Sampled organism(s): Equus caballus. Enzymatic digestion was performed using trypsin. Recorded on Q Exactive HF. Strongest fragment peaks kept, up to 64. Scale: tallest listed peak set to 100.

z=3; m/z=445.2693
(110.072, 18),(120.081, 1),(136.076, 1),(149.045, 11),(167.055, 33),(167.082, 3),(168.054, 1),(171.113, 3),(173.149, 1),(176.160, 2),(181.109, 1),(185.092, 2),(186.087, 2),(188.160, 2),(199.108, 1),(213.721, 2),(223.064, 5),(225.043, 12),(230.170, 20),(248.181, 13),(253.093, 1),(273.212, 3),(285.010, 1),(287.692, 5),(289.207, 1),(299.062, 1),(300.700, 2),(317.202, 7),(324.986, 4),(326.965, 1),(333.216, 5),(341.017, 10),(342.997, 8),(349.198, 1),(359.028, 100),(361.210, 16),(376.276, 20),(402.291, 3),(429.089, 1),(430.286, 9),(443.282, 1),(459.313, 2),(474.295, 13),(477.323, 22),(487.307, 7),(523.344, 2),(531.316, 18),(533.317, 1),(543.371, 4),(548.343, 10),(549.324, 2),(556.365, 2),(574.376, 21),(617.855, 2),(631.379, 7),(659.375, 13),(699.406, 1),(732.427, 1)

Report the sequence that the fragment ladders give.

The precursor, m/z 445.2693 with charge state 3+, has neutral mass 1332.786 Da.

y ions read from the C-terminal end; the starting point is water plus a proton (19.018):
y1 376.276: +357.258 = K(+229.16)
y2 477.323: +101.047 = T
y3 574.376: +97.053 = P
From the last y ion to the intact peptide (MH+): 759.42 = a stretch of undetermined residues

Starting from a proton (1.007), the b series reads from the N-terminus:
b1 361.210: +360.203 = M with the terminal +229.16
b2 474.295: +113.085 = L/I
b3 531.316: +57.021 = G
b4 659.375: +128.059 = Q

Between the cleavages of b 659.375 and y 574.376, by the precursor mass: 101.05 = T

Peptide match [TMT6plex]-MLGQTPTK[TMT6plex]; calc. mass 1332.784 Da. The steps do not tell L from I, so the letters chosen there are not shown by the ladders.

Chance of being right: 99%
Labelled peaks: 230.170 is cleaved tag, 287.692 is y(3)²⁺, 333.216 is a(1), 361.210 is b(1), 376.276 is y(1), 459.313 is y(2)-H2O, 474.295 is b(2), 477.323 is y(2), 531.316 is b(3), 556.365 is y(3)-H2O, 574.376 is y(3), 631.379 is a(4), 659.375 is b(4)